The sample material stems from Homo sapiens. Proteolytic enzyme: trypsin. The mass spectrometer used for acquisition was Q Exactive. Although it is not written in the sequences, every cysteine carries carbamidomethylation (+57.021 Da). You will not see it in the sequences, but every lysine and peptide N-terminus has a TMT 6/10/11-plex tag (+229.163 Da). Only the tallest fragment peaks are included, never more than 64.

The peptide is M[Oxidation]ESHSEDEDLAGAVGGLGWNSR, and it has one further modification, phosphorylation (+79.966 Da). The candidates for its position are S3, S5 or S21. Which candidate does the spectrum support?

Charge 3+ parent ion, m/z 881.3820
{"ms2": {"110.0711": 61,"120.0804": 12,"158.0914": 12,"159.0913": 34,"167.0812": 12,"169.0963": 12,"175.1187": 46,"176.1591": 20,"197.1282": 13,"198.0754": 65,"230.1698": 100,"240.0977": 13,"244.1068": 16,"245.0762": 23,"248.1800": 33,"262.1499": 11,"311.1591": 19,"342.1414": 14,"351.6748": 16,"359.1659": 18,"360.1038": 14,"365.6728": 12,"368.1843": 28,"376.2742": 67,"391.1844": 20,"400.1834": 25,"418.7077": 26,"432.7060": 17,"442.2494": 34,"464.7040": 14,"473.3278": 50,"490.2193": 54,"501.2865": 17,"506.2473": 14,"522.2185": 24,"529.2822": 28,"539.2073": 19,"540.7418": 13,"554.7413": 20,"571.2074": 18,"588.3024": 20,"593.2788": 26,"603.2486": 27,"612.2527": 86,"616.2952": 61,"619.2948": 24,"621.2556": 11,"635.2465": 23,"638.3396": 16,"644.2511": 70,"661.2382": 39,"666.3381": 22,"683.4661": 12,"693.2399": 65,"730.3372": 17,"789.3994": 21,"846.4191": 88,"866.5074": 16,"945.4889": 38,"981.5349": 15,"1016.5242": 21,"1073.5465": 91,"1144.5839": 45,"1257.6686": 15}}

The peptide is M[Oxidation]ESHS[Phospho]EDEDLAGAVGGLGWNSR, with the modification on S5. A fit to b4^2+ at 365.6728, b3 at 593.2788 and b4 at 730.3372 is obtained with S5 and not with S3. The observation of b9^2+ at 693.2399, y8 at 846.4191 and y11 at 1073.5465 is consistent with S5 and inconsistent with S21.

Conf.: almost certain
Annotation: {"110.07": "immonium H", "158.09": "y1-NH3", "159.09": "immonium W", "175.12": "y1", "230.17": "cleaved tag", "244.11": "GW internal", "245.08": "ED internal", "262.15": "y2", "359.17": "y3-NH3", "360.10": "DED internal", "365.67": "b4^2+", "400.18": "b5-H3PO4^2+", "442.25": "b2-CH4SO", "464.70": "b6-H3PO4^2+", "506.25": "b2", "522.22": "b7-H3PO4^2+", "529.28": "b3-CH4SO", "571.21": "b7^2+", "593.28": "b3", "619.29": "y5", "644.25": "b9-H3PO4^2+", "666.34": "b4-CH4SO", "693.24": "b9^2+", "730.34": "b4", "789.40": "y7", "846.42": "y8", "945.49": "y9", "1016.52": "y10", "1073.55": "y11", "1144.58": "y12", "1257.67": "y13"}